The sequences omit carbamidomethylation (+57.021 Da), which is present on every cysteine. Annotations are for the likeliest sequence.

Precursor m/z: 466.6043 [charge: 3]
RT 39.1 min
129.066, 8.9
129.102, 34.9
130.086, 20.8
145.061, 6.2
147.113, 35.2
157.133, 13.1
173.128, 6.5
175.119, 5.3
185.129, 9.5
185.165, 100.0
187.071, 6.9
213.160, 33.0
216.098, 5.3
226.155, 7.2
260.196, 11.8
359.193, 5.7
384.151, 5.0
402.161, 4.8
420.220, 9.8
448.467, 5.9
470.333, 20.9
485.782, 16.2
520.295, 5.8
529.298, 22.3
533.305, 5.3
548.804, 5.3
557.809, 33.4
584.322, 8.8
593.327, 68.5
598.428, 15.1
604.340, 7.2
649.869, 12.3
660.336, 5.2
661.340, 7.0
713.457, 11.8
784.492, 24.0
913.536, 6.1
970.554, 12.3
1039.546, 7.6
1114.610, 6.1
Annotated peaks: 147.113 -> y1 | 260.196 -> y2 | 470.333 -> y4 | 598.428 -> y5 | 713.457 -> y6 | 784.492 -> y7 | 913.536 -> y8 | 970.554 -> y9 | 485.782 -> y9 2+ | 529.298 -> y10 2+ | 1114.610 -> y11 | 557.809 -> y11 2+ | 593.327 -> y12 2+ | 649.869 -> y13 2+ | 213.160 -> b2 | 129.102 -> y1-H2O | 130.086 -> y1-NH3 | 520.295 -> y10-H2O 2+ | 548.804 -> y11-H2O 2+ | 584.322 -> y12-H2O 2+ | 185.165 -> a2 | 129.066 -> internal-AG | 145.061 -> internal-GS | 157.133 -> internal-LA-CO | 185.129 -> internal-LA | 187.071 -> internal-GE | 216.098 -> internal-AGS | 226.155 -> internal-KP
Possible identities:
1. VLAGSGEADKPLLK - 99%
Mods: none
Precursor mass error: -1.1 ppm
Matched intensity: 88%
Cleavages seen: 12 of 13
Neutral mass: 1396.791 Da
Order not shown by the fragments: P11-L12

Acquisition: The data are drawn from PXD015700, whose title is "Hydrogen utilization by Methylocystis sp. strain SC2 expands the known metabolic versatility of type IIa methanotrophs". Sampled organism(s): Methylocystis hydrogenophila. Sample details: strain: SC2; material: cells. The peptides come from proteins digested with trypsin. Data acquired on Q Exactive.